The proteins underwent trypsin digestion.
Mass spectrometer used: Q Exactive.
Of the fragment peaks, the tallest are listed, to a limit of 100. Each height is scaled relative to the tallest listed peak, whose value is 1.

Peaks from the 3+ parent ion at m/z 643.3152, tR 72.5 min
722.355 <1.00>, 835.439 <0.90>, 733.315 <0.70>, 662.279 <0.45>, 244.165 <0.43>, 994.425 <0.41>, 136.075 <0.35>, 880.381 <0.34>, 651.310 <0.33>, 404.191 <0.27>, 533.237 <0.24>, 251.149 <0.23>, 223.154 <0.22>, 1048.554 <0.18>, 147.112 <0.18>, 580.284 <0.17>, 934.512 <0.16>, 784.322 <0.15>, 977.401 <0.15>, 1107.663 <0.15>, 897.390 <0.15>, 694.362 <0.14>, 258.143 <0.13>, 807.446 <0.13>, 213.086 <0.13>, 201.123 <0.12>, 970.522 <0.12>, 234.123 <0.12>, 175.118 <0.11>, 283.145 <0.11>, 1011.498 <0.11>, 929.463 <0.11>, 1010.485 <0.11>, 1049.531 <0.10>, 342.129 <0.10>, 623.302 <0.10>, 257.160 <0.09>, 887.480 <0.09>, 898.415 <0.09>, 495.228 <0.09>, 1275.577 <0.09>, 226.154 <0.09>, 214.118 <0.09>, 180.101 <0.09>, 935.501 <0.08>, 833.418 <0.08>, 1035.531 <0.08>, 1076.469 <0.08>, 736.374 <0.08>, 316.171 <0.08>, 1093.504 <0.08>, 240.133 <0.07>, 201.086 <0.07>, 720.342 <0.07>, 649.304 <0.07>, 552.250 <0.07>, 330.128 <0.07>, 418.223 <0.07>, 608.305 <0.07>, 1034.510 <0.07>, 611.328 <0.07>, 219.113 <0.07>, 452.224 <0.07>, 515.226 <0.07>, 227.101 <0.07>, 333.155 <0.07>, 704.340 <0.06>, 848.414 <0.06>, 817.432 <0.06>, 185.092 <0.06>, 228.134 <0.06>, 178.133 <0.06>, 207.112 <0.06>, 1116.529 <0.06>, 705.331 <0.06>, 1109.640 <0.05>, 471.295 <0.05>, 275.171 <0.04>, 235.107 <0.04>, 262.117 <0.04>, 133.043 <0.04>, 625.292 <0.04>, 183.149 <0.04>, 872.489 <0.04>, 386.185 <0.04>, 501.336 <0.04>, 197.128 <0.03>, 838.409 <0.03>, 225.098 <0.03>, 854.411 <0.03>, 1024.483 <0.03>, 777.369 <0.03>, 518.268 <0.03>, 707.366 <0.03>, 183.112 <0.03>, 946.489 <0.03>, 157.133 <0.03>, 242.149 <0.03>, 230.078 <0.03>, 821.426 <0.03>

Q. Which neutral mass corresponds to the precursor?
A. Taking the proton mass 1.00728 off the m/z and then multiplying by 3 gives 1926.924 Da.

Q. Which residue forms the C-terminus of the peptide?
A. K, that is, lysine.

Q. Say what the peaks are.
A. {"147.112": "y1", "244.165": "y2", "404.191": "y3", "533.237": "y4", "662.279": "y5", "733.315": "y6", "880.381": "y7", "994.425": "y8", "1093.504": "y9", "228.134": "b2", "452.224": "b4", "580.284": "b6", "722.355": "b8", "835.439": "b9", "418.223": "b9++", "934.512": "b10", "1048.554": "b11", "226.154": "y2-H2O", "386.185": "y3-H2O", "515.226": "y4-H2O", "977.401": "y8-NH3", "1076.469": "y9-NH3", "704.340": "b8-H2O", "705.331": "b8-NH3", "817.432": "b9-H2O", "694.362": "a8", "807.446": "a9", "201.086": "int AE", "214.118": "int VN", "219.113": "int FA", "225.098": "int SH", "234.123": "int NF-CO", "262.117": "int NF", "330.128": "int AEE", "333.155": "int NFA", "133.043": "imm C(cam)"}

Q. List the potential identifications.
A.
#1 VQSHGAAALVNFAEEC(cam)PK - 99%